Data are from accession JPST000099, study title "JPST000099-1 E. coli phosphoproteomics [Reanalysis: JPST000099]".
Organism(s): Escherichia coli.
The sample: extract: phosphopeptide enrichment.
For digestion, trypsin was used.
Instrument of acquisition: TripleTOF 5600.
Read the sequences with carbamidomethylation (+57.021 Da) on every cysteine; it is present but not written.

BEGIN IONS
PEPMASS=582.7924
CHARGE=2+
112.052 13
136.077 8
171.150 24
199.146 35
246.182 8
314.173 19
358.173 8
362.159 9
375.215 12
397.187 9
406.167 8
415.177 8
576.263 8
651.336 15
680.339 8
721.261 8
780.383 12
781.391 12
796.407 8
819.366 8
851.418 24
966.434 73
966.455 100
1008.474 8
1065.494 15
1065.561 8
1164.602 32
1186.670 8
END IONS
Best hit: VVDAEFEEVK
P(correct): 99%
Modifications: none | Theoretical neutral mass: 1163.5710 Da | Error: -0.7 ppm | Explained intensity: 47% | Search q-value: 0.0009 | Organism: Escherichia coli
Matched peaks: a2 171.15, b2 199.15, y2 246.18, b3 314.17, y5 651.34, y6 780.38, y6 M+1 781.39, y7 851.42, y8 966.43, y9 1065.49